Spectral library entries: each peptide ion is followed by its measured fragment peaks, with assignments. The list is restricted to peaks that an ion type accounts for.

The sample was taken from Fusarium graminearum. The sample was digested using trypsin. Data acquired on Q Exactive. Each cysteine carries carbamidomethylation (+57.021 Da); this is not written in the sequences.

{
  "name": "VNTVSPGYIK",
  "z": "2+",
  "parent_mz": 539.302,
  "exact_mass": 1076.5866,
  "mz": [84.082,86.097,87.056,127.087,129.103,130.087,136.076,147.113,155.082,173.129,183.114,185.093,186.124,188.103,197.093,198.088,201.124,214.119,216.099,242.114,260.198,289.172,297.157,315.167,318.146,405.177,423.262,423.741,431.231,480.280,480.762,481.256,577.336,646.358,664.369,763.436,864.484,978.531],
  "h": [20,49,11,17,31,19,21,31,12,16,9,7,14,9,33,9,10,62,14,8,21,6,41,24,29,18,11,8,12,11,19,12,87,8,100,28,45,12],
  "label": ["K-17 immonium","L/I immonium","N immonium","int(PG-28)","y(1)-18","y(1)-17","Y immonium","y(1)","int(PG)","int(TV-28)","int(TV-18)","int(SP)","a(2)","int(NT-28)","b(2)-17","int(NT-18)","int(TV)","b(2)","int(NT)","int(SPG)","y(2)","y(5)^2","b(3)-18","b(3)","int(PGY)","int(SPGY)","y(3)","y(8)-18^2","int(PGYI)","y(4)","y(9)-18^2","y(9)-17^2","y(5)","y(6)-18","y(6)","y(7)","y(8)","y(9)"]
}
Estimated probability: 0.99

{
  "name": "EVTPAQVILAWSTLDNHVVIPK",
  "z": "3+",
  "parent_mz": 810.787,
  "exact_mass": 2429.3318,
  "mz": [169.098,200.104,201.124,211.108,213.161,226.155,229.119,244.166,270.145,297.157,299.172,312.156,330.167,341.219,357.249,396.225,398.203,456.317,509.310,611.844,622.393,704.883,707.374,740.401,806.489,853.487,921.522,979.518,1034.598,1135.643,1222.681,1408.761,1462.782,1479.808,1592.894],
  "h": [10,5,62,14,6,14,30,100,6,76,7,25,7,6,18,48,6,8,30,9,15,8,7,10,9,7,15,18,8,10,30,25,14,22,16],
  "label": ["int(PA)","int(AQ)","a(2)","b(2)-18","int(VI)","y(2)-18","b(2)","y(2)","int(TPA)","int(PAQ)","int(AQV)","b(3)-18","b(3)","int(QVI)","y(3)","int(PAQV)","int(TPAQ)","y(4)","int(PAQVI)","y(11)^2","int(PAQVIL)","y(12)^2","b(7)-18","y(13)^2","y(7)","y(15)^2","y(8)","b(18)-17^2","y(9)","y(10)","y(11)","y(12)","y(13)-17","y(13)","y(14)"]
}
Estimated probability: 0.99

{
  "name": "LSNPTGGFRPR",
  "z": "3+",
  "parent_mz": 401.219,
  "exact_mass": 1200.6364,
  "mz": [86.097,87.056,112.088,115.051,157.109,171.113,173.129,174.088,175.120,183.113,184.073,199.109,201.124,202.083,212.103,255.146,272.172,296.501,296.835,345.196,386.716,395.720,435.241,435.736,444.247,492.756,501.269,535.781,536.277,544.785,615.338,616.325,632.361,672.360,689.387,773.407,790.435,870.464,887.490],
  "h": [100,18,6,4,2,7,30,2,7,3,2,5,10,7,3,2,10,4,4,7,4,11,4,11,78,10,28,5,5,44,4,3,2,14,10,11,10,4,5],
  "label": ["L/I immonium","N immonium","R-17 immonium","int(GG)","y(1)-18","int(PT-28)","a(2)","int(SN-28)","y(1)","b(2)-18","int(SN-18)","int(PT)","b(2)","int(SN)","int(NP)","y(2)-17","y(2)","y(8)^3","y(8)^3 13C","y(6)^2","y(7)-18^2","y(7)^2","y(8)-18^2","y(8)-17^2","y(8)^2","y(9)-17^2","y(9)^2","y(10)-18^2","y(10)-17^2","y(10)^2","y(5)-17","int(PTGGFR)","y(5)","y(6)-17","y(6)","y(7)-17","y(7)","y(8)-17","y(8)"]
}
Estimated probability: 0.99